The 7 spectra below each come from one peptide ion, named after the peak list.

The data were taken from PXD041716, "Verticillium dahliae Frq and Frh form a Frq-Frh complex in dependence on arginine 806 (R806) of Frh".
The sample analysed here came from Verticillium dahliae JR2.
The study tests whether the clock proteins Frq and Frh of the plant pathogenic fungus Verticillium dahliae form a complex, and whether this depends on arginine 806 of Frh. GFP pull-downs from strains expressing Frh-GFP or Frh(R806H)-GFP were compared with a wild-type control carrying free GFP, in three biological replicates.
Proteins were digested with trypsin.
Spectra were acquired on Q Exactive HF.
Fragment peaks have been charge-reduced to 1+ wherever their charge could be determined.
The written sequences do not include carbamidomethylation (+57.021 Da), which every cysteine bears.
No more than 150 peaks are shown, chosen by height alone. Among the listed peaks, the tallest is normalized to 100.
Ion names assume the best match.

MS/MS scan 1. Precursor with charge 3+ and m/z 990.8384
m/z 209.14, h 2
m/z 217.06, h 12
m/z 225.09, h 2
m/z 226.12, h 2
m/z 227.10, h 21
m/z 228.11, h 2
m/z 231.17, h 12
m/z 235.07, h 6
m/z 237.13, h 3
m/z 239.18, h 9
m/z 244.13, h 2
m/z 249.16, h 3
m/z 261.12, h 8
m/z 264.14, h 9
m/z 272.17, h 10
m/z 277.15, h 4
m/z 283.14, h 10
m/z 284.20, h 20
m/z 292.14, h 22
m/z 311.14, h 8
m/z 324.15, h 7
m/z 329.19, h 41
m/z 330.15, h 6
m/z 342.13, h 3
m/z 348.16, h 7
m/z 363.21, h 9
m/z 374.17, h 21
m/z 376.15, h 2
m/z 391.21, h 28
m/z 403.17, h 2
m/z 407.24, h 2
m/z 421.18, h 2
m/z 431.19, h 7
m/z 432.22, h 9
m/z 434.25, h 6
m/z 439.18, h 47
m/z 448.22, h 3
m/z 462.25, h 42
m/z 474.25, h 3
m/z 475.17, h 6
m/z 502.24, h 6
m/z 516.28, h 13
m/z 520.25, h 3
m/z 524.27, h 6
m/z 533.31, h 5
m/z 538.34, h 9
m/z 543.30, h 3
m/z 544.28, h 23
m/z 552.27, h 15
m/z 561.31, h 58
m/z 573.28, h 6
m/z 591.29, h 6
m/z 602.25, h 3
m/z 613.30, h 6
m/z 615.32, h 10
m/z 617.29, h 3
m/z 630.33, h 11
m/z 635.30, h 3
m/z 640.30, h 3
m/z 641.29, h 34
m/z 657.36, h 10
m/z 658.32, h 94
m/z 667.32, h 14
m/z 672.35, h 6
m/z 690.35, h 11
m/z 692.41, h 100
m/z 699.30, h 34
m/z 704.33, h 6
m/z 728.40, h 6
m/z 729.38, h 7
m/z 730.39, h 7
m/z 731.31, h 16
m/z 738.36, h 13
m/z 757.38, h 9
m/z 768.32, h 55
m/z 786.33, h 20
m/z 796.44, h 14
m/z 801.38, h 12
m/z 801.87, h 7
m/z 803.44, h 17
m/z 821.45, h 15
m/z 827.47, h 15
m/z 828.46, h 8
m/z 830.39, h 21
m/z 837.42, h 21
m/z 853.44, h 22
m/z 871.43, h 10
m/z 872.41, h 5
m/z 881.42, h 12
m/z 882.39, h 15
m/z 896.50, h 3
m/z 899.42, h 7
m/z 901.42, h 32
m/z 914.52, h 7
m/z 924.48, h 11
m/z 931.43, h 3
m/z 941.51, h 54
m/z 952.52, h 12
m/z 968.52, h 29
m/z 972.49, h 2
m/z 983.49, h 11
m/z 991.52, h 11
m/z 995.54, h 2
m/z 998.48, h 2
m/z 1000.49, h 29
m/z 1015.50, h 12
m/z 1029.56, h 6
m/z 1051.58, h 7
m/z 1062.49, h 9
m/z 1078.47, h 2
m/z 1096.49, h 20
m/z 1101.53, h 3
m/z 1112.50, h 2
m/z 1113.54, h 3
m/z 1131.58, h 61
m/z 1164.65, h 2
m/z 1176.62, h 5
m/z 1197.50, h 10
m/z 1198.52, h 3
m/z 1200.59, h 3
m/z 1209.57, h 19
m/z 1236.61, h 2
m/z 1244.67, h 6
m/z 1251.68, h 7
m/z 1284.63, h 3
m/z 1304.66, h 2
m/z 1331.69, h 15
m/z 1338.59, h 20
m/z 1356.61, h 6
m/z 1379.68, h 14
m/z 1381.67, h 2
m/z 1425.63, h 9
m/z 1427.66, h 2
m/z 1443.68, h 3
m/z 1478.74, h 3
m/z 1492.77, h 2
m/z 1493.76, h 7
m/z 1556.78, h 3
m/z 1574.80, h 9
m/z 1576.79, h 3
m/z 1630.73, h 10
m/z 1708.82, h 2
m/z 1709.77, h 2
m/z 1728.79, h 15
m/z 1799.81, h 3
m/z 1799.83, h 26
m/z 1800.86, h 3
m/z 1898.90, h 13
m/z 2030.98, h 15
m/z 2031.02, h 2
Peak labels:
y7	692.41
PEFGLN internal	658.32
y10	1131.58
PGHVAV internal	561.31
b9	941.51
PPED internal	439.18
PGHVA internal	462.25
PPEDIM(ox) internal	699.30
y9	968.52
PGHV internal	391.21
PEFGL internal	544.28
PGH internal	292.14
b3	284.20
y8-18	803.44
y8	821.45
y12	1331.69
PPEDI internal	552.27
b8	827.47
b13	1379.68
y2	231.17
y18(2+)	1015.50
b9-17	924.48
b6	657.36
FGLN internal	432.22
y5	538.34
PEFG internal	431.19
IM(ox)S internal	348.16
PPE internal	324.15
IM(ox)S-18 internal	330.15
y11	1244.67
PED internal	342.13
y13	1478.74
PEDIM(ox) internal	602.25
HVAV internal	407.24
b14	1492.77
b16-18	1708.82
Peptide: ALVPEFGLNPPEDIM(ox)SIYFEPGHVAVL
Confidence: 99%
Elemental formula: C139H208N30O40S | Monoisotopic mass: 2969.4885 Da | Organism: Verticillium dahliae

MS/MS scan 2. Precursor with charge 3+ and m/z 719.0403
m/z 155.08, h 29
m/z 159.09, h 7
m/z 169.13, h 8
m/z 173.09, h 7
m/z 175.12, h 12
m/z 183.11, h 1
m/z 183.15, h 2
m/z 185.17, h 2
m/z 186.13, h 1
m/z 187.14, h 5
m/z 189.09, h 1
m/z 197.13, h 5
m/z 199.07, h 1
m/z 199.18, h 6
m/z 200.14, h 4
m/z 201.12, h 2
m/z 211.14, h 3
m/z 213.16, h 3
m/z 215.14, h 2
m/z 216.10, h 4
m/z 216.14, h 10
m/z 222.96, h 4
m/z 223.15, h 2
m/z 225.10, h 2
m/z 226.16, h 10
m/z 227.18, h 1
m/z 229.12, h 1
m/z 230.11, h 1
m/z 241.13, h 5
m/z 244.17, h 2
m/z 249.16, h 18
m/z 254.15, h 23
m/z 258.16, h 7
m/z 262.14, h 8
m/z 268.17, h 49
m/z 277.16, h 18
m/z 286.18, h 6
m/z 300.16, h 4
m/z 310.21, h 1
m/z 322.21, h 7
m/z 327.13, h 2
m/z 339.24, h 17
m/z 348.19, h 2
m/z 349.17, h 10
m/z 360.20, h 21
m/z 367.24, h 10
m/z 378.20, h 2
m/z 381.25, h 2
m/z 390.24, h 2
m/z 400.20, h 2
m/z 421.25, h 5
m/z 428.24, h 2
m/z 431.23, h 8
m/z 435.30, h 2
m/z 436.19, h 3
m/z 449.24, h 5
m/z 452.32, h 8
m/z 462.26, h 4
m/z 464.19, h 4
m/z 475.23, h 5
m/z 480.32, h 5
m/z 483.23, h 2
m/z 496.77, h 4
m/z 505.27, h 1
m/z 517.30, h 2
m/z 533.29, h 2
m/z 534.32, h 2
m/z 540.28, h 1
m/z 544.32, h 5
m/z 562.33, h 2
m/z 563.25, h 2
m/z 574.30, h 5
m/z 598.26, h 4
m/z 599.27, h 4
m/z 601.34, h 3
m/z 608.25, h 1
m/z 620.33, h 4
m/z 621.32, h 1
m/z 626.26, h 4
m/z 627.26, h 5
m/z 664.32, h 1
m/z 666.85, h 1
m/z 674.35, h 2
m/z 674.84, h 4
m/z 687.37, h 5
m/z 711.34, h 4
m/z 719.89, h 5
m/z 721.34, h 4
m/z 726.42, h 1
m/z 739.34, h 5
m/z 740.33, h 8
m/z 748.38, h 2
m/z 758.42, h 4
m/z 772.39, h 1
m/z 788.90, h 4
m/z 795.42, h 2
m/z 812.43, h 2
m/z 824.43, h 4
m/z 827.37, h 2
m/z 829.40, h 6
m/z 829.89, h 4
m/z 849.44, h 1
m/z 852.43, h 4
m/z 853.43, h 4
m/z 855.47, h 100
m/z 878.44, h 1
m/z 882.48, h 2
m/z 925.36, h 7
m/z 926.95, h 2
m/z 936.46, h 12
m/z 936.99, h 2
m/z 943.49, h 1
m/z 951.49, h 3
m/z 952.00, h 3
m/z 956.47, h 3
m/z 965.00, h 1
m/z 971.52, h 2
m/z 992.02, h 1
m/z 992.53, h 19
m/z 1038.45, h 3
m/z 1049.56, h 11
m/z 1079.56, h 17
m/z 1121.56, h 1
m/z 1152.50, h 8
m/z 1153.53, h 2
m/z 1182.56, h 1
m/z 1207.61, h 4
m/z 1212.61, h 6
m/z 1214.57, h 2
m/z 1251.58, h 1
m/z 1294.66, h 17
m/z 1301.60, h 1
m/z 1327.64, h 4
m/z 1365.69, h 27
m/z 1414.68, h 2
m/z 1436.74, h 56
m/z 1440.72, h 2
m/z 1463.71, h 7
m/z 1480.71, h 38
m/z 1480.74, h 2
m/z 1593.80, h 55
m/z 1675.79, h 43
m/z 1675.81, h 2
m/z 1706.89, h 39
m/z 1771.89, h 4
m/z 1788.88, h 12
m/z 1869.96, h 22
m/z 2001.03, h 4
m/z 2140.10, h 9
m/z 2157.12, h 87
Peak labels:
y8	855.47
y15	1593.80
b3-18	268.17
y16	1706.89
y14	1480.71
b2-18	155.08
y13	1365.69
y17	1869.96
y3	360.20
y9	992.53
IY internal	277.16
IY-28 internal	249.16
y12	1294.66
y10	1079.56
y1	175.12
b4-18	431.23
y14-17	1463.71
b2	173.09
b3	286.18
LI-28 internal	199.18
y4	475.23
a4	421.25
TI-28 internal	187.14
TI-18 internal	197.13
b5-18	544.32
y5	574.30
b4	449.24
y6	687.37
y11	1207.61
y7	758.42
y13-17(2+)	674.84
y15-17(2+)	788.90
IDA internal	300.16
y9(2+)	496.77
SQ internal	216.10
LV internal	213.16
TI internal	215.14
b5	562.33
ID-28 internal	201.12
LV-28 internal	185.17
IYL internal	390.24
y8(2+)	428.24
SH internal	225.10
y17-17(2+)	926.95
PALV internal	381.25
y13-18(2+)	674.35
TIY internal	378.20
y10(2+)	540.28
y18(2+)	992.02
ID internal	229.12
YLID internal	505.27
LI internal	227.18
Peptide: ATIYLIDASQSHPALVDNAR
Confidence: 99%
Elemental formula: C94H151N27O31 | Monoisotopic mass: 2154.1069 Da | Organism: Verticillium dahliae

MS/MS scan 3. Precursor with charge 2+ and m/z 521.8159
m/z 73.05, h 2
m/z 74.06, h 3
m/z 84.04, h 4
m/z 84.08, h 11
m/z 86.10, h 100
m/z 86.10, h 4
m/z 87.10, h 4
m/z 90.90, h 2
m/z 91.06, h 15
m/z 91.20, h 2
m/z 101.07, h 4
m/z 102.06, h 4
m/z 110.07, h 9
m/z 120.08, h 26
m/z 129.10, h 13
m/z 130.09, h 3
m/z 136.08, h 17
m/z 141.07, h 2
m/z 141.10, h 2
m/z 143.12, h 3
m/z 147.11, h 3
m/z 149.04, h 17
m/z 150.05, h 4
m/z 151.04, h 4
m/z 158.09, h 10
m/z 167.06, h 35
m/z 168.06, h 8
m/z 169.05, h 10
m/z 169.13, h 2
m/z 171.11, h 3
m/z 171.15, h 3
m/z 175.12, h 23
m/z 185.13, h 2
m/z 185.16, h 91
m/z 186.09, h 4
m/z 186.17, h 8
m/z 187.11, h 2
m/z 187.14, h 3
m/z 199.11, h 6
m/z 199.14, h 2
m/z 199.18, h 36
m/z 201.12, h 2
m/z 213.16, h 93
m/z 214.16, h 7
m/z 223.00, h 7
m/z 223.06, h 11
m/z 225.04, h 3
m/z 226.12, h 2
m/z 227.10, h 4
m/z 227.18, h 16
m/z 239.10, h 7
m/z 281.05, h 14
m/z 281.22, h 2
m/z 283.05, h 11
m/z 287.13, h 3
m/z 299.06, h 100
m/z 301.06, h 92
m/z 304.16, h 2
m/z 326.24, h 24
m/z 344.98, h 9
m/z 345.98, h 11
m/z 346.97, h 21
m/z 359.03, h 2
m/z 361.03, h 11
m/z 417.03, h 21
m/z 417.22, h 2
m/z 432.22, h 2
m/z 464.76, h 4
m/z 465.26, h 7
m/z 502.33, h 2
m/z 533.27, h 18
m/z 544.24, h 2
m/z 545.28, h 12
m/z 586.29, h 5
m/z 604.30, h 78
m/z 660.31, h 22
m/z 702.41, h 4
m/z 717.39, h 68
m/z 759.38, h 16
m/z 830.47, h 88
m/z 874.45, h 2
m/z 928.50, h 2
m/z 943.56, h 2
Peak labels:
Imm-L/I	86.10
b2	213.16
a2	185.16
y7	830.47
y5	604.30
y6	717.39
LL-28 internal	199.18
b3	326.24
y1	175.12
y4	533.27
LL internal	227.18
y1-17	158.09
a2+i	186.17
b2+i	214.16
y5-18	586.29
Imm-E-18	84.04
Imm-Q	101.07
Imm-E	102.06
Imm-L/I+i	87.10
Imm-T	74.06
y2-17	287.13
y8	943.56
y3	432.22
IA internal	185.13
y2	304.16
Peptide: VLLIATQER
Confidence: 99%
Elemental formula: C46H83N13O14 | Monoisotopic mass: 1041.6182 Da

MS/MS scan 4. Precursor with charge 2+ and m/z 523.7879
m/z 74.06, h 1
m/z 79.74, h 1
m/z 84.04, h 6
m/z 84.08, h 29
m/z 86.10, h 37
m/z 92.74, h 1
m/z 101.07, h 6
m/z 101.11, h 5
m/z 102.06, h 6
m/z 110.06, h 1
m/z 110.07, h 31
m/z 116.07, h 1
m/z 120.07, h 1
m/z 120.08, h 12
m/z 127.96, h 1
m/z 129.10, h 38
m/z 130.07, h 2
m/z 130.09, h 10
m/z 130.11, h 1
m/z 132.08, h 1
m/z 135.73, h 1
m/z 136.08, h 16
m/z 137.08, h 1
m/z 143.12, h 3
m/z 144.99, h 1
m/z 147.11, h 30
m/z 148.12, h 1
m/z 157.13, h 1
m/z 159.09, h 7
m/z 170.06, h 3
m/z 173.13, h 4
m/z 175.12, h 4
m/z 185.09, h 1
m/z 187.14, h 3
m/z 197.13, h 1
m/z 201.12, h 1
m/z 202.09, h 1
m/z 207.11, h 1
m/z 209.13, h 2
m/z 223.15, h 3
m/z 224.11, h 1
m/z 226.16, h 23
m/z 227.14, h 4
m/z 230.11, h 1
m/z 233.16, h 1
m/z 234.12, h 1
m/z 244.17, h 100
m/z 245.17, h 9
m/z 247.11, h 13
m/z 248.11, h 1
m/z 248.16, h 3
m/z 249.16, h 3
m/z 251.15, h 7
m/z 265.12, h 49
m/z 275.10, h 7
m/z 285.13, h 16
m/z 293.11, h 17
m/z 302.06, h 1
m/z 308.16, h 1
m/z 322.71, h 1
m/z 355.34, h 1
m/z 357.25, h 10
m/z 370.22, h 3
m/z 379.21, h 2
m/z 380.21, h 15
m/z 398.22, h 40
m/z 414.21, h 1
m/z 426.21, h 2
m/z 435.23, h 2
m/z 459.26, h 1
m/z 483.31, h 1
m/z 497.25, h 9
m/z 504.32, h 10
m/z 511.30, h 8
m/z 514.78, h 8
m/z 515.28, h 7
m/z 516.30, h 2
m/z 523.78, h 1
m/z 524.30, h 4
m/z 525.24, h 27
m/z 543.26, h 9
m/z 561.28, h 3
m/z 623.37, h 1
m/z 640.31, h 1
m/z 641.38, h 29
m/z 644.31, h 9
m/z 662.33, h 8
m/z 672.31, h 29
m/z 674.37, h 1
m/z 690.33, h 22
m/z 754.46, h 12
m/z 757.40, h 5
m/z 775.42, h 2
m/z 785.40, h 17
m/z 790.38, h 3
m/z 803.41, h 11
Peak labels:
y2	244.17
a2	265.12
LHF internal	398.22
y1-18	129.10
Imm-L/I	86.10
Imm-H	110.07
y1	147.11
y5	641.38
b5-18	672.31
Imm-K-17	84.08
y2-18	226.16
b5	690.33
b2	293.11
b6-18	785.40
Imm-Y	136.08
HF internal	285.13
y6	754.46
Imm-F	120.08
b6	803.41
y1-17	130.09
y3	357.25
y4	504.32
b4	543.26
y2+i	245.17
LHFI internal	511.30
a5	662.33
p-18(2+)	514.78
LH internal	251.15
b2-18	275.10
p-17(2+)	515.28
a1	102.06
Imm-E-18	84.04
Imm-K	101.11
y2-17	227.14
LH-28 internal	223.15
YLHF internal	561.28
a6	775.42
Imm-Y+i	137.08
y1-18+i	130.11
y7(2+)	459.26
y1+i	148.12
Peptide: EYLHFIPK
Confidence: 99%
Elemental formula: C52H75N11O12 | Monoisotopic mass: 1045.5597 Da | Organism: Verticillium dahliae

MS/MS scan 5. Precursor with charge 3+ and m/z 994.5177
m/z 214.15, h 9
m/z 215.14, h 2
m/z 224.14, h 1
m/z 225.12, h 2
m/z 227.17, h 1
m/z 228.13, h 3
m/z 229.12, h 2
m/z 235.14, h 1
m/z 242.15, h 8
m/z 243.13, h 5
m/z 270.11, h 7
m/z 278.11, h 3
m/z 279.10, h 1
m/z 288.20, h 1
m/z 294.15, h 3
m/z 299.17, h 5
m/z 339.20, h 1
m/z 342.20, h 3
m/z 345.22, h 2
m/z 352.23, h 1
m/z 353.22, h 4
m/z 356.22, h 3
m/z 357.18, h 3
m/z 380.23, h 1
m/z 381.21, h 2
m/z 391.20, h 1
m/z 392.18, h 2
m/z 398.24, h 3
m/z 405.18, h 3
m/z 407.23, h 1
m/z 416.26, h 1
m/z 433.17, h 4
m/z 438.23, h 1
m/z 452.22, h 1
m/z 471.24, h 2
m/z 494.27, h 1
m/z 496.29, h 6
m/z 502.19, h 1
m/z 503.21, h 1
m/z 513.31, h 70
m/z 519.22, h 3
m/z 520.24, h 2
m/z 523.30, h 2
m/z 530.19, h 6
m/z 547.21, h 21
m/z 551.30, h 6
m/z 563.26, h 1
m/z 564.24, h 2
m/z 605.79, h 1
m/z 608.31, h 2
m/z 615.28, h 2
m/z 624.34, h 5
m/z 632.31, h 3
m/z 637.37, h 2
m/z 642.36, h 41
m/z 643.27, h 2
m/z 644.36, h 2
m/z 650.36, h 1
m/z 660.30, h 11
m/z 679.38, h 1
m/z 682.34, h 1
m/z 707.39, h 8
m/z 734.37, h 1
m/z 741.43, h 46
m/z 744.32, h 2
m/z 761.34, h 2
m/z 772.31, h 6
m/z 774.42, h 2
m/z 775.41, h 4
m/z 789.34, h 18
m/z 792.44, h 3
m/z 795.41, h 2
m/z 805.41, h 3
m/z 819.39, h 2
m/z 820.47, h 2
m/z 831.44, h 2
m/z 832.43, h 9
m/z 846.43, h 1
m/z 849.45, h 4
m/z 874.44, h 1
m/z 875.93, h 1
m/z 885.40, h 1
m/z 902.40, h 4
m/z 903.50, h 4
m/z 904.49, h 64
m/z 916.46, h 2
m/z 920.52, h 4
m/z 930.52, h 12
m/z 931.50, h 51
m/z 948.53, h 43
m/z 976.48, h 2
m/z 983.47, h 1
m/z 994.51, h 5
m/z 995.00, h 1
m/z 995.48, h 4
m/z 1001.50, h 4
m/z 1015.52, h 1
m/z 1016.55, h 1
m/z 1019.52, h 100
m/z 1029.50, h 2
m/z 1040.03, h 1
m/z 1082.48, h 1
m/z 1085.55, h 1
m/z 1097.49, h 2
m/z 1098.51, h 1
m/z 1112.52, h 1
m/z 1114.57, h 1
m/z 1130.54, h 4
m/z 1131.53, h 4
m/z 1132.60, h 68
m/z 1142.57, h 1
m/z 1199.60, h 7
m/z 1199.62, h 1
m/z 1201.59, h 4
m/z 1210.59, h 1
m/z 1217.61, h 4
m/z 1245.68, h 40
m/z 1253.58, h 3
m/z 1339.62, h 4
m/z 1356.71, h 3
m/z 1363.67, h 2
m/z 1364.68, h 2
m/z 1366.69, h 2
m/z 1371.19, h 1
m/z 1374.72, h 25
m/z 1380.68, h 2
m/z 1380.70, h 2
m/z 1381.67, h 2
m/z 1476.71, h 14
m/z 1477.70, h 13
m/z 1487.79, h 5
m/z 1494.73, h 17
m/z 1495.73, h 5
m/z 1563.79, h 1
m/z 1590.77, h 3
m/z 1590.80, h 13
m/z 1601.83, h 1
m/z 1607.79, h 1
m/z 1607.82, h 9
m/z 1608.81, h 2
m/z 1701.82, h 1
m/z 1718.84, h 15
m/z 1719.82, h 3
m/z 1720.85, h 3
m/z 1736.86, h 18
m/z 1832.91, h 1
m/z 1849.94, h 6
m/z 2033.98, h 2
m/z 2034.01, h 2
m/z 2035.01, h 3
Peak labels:
y9	1019.52
y5	513.31
y10	1132.60
y8	904.49
b10-17	931.50
y7	741.43
b10	948.53
y6	642.36
y11	1245.68
y12	1374.72
PGDYN internal	547.21
b17	1736.86
b15	1494.73
b17-18	1718.84
b15-18	1476.71
b15-18+i	1477.70
b16-17	1590.80
b10-18	930.52
PGDYNL internal	660.30
a2	214.15
b16	1607.82
b9-17	832.43
b2	242.15
PGD internal	270.11
y5-17	496.29
b18	1849.94
LE internal	243.13
y13	1487.79
p(3+)	994.51
b3	299.17
b15+i	1495.73
y6-18	624.34
y9-18	1001.50
PGDY internal	433.17
b9	849.45
b13	1217.61
b8-17	775.41
y12-18	1356.71
LLD internal	342.20
NLE internal	357.18
NL internal	228.13
b4	398.24
LEL internal	356.22
y18+i	2035.01
b8	792.44
HGV internal	294.15
YN internal	278.11
LDY internal	392.18
b2-17	225.12
b14-17	1363.67
b14	1380.70
b16-18(2+)	795.41
y3	345.22
LD internal	229.12
b7-18	637.37
b9-18	831.44
b11(2+)	523.30
y18	2034.01
LE-28 internal	215.14
b4-17	381.21
b8-18	774.42
ELLD internal	471.24
b18-18(2+)	916.46
YNLE internal	520.24
b16+i	1608.81
b13-18	1199.62
b2-18	224.14
DY internal	279.10
LL internal	227.17
b4-18	380.23
b14-17(2+)	682.34
PAGL internal	339.20
y4	416.26
y2	288.20
b18-17	1832.91
y15-17(2+)	874.44
b5-17	438.23
Peptide: QLGVGSIHGVPGDYNLELLDYVEPAGLR
Confidence: 99%
Elemental formula: C134H209N35O42 | Monoisotopic mass: 2980.5294 Da

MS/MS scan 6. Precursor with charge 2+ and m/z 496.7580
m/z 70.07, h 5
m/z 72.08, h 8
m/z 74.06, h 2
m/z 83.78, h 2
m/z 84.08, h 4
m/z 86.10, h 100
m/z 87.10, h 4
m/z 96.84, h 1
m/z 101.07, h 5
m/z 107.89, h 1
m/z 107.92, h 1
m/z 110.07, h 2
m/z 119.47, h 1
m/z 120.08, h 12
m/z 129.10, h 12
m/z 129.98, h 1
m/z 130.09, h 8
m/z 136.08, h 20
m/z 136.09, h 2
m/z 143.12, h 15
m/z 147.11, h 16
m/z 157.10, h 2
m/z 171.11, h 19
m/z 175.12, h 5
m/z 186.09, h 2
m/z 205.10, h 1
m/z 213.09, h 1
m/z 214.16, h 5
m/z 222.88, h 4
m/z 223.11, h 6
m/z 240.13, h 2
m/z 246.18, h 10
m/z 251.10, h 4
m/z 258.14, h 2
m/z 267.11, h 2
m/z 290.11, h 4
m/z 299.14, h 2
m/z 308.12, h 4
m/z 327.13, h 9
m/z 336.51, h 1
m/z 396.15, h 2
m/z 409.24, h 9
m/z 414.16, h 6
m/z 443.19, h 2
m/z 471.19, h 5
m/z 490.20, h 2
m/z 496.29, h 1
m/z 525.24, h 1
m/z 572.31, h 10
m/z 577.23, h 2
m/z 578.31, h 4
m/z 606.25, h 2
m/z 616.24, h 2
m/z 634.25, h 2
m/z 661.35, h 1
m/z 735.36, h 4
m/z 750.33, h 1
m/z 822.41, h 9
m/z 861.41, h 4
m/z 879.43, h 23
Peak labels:
Imm-L/I	86.10
y7	879.43
Imm-Y	136.08
b2	171.11
y1	147.11
a2	143.12
y1-18	129.10
y4	572.31
y2	246.18
y3	409.24
YY internal	327.13
y6	822.41
y1-17	130.09
Imm-V	72.08
SYY internal	414.16
SY-28 internal	223.11
GSYY internal	471.19
y7-18	861.41
GSY-18 internal	290.11
SY internal	251.10
GSY internal	308.12
Imm-L/I+i	87.10
Imm-K-17	84.08
YY-28 internal	299.14
b3	258.14
b3-18	240.13
YYY internal	490.20
SYYY internal	577.23
Peptide: LGSYYYVK
Confidence: 99%
Elemental formula: C49H69N9O13 | Monoisotopic mass: 991.5015 Da | Organism: Verticillium dahliae

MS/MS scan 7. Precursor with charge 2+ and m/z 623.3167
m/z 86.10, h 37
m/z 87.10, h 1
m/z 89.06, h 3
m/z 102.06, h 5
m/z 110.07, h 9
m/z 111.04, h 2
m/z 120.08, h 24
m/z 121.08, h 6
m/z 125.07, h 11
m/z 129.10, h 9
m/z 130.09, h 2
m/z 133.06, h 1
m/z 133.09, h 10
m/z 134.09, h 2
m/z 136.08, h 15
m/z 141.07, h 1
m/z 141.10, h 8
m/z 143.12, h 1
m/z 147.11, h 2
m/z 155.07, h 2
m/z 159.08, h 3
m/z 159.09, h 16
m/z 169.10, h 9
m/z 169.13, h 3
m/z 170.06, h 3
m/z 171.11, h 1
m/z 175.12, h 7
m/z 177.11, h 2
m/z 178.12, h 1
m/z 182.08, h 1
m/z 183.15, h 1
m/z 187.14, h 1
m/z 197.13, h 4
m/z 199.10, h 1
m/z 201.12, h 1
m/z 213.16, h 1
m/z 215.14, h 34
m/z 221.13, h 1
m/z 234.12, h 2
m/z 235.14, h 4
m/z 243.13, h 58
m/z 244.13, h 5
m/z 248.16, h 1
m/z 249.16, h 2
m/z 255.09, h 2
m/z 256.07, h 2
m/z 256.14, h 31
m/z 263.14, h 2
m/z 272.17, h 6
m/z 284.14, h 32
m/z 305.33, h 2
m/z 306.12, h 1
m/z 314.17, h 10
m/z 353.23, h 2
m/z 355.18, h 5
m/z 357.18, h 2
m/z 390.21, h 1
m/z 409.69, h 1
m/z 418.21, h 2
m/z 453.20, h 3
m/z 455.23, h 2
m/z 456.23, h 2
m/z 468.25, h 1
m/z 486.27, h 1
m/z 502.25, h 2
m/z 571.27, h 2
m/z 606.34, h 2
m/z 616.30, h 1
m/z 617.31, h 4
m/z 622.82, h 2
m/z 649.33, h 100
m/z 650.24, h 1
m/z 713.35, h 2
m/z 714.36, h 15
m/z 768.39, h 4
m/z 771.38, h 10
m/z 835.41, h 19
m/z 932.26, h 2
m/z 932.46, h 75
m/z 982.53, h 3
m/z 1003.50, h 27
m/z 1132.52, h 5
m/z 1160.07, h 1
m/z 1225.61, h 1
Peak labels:
y5	649.33
y7	932.46
b2	243.13
Imm-L/I	86.10
a2	215.14
PW internal	284.14
PW-28 internal	256.14
y8	1003.50
y6	835.41
Imm-W	159.09
Imm-Y	136.08
b3	314.17
AP internal	169.10
AP-28 internal	141.10
APW internal	355.18
b2+i	244.13
Imm-E	102.06
y9	1132.52
PV internal	197.13
y3	453.20
PV-28 internal	169.13
y6(2+)	418.21
PVR internal	353.23
y8(2+)	502.25
y6-17(2+)	409.69
PVRD internal	468.25
y1	182.08
Imm-L/I+i	87.10
Peptide: IEAPWPVRDY
Confidence: 99%
Elemental formula: C59H84N14O16 | Monoisotopic mass: 1244.6190 Da